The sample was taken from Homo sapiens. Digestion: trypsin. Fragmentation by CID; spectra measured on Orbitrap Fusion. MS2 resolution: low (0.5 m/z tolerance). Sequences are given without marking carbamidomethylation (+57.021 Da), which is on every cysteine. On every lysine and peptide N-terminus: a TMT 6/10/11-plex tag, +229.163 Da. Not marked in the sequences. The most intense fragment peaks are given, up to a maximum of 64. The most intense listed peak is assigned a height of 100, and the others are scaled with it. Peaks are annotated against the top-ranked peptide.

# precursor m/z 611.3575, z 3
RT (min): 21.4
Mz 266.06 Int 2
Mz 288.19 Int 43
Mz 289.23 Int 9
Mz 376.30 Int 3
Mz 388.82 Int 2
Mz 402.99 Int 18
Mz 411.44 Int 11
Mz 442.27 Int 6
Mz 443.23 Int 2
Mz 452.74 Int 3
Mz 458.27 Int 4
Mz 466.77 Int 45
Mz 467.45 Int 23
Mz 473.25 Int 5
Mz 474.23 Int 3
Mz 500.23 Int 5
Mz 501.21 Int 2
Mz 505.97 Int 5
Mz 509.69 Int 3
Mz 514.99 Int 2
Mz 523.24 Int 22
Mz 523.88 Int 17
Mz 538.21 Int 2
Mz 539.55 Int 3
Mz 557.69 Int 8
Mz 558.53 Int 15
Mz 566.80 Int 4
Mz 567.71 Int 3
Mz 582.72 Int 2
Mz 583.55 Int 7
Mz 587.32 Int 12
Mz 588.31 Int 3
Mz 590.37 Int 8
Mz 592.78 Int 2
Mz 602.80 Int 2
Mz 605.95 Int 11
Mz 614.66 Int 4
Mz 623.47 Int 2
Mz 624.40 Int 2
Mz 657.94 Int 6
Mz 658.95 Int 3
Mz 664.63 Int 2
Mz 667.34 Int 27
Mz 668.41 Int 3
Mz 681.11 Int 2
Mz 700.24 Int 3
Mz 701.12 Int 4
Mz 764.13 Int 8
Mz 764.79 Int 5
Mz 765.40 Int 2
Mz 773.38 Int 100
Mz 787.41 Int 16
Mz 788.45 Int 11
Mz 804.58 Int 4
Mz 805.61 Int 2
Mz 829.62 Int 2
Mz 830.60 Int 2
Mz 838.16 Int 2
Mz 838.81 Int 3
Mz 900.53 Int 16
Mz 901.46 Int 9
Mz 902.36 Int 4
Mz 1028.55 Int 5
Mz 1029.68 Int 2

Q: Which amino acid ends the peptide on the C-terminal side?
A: R, arginine.

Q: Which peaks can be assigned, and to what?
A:
y(2)	288.19
y(4)	500.23
y(5)	587.32
y(7)	787.41
y(8)	900.53
y(9)	1028.55
y(10)++	583.55
b(2)	442.27
b(5)	804.58
b(5)++	402.99
b(6)++	466.77
b(7)++	523.24
b(8)++	566.80
b(9)++	623.47
b(12)++	773.38
b(4) or b(10)++	667.34
b(2) isotope	443.23
y(4) isotope	501.21
y(5) isotope	588.31
b(5) isotope	805.61
y(8) isotope	901.46
y(9) isotope	1029.68

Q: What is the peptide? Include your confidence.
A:
1) VIPQHQLSISPDIR (0.99)